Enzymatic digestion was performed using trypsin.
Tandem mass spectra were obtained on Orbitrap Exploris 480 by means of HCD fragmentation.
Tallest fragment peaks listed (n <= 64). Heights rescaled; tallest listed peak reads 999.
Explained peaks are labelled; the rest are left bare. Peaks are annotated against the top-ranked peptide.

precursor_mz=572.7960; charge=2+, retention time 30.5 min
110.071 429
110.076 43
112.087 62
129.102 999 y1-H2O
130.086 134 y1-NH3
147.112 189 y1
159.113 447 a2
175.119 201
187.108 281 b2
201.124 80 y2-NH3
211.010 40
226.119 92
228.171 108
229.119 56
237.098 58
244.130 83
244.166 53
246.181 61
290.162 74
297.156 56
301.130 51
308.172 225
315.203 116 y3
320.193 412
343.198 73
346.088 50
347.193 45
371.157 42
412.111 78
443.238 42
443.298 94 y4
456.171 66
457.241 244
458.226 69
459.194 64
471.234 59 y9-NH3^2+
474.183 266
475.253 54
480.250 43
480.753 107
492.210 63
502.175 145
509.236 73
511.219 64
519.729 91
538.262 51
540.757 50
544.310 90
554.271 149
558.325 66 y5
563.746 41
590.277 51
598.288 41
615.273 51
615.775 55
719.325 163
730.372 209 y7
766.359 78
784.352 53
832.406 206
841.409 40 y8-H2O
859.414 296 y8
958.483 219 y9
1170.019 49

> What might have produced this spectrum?
SVVEGDDKPAK
Certainty: 99%
Not ruled out: none found

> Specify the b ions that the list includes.
b2.

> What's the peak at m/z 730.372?
m/z 730.372 represents y7, namely the last 7 residues (GDDKPAK), charge 1+.